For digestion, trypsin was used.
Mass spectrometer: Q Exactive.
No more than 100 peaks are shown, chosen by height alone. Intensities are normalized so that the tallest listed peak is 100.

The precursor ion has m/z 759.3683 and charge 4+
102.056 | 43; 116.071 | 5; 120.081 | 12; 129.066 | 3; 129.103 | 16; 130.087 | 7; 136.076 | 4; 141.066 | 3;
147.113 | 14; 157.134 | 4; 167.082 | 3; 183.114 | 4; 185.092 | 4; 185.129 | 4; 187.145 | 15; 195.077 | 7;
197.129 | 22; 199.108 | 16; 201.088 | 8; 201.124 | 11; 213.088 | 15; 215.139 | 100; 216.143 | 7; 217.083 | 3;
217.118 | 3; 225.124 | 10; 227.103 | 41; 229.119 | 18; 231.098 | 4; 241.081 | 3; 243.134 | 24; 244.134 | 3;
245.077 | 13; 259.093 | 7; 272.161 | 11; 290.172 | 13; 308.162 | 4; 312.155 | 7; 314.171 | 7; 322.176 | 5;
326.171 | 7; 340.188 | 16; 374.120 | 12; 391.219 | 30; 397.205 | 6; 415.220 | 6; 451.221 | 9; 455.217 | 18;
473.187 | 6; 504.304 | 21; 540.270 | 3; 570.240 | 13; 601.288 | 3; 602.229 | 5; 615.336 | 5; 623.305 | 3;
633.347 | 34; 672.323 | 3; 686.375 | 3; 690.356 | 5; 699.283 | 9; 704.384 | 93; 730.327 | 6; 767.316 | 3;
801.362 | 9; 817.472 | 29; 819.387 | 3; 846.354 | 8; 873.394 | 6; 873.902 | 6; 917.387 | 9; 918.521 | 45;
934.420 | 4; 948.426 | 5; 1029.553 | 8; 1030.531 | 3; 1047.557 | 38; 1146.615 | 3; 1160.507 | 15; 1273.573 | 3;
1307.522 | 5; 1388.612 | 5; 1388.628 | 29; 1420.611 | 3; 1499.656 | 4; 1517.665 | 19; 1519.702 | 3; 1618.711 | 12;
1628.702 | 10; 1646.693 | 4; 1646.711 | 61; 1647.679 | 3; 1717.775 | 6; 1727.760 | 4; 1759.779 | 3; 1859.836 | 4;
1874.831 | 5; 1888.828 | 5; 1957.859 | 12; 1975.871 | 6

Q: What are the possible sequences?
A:
- ELPELDDEFAKDIDEEVETLAELTE[Methyl]K (confidence 90%)

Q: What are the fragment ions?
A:
102.06,a1
120.08,imm F
129.10,y1-H2O
130.09,y1-NH3
147.11,y1
157.13,LA-CO internal
185.13,LA internal
199.11,PE-CO internal
201.09,AE internal
201.12,LD-CO internal
213.09,ET-H2O internal
215.14,a2
216.14,a2 M+1
217.08,DE-CO internal
225.12,b2-H2O
227.10,PE internal
229.12,LD internal
231.10,ET internal
241.08,EE-H2O internal
243.13,b2
245.08,DE internal
259.09,EE internal
272.16,y2-H2O
290.17,y2
314.17,LAE internal
322.18,b3-H2O
340.19,b3
374.12,DEE internal
391.22,y3
415.22,ETLA internal
451.22,b4-H2O
455.22,PELD internal
473.19,ELDD internal
504.30,y4
570.24,PELDD internal
615.34,y5-H2O
633.35,y5
686.38,y6-H2O
699.28,PELDDE internal
704.38,y6
817.47,y7
918.52,y8
1029.55,y9-H2O
1030.53,y9-NH3
1047.56,y9
1759.78,b15
1888.83,b16

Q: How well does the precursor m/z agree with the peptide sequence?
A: Taking 759.3683 as the calculated m/z, the error equals 0.0 ppm.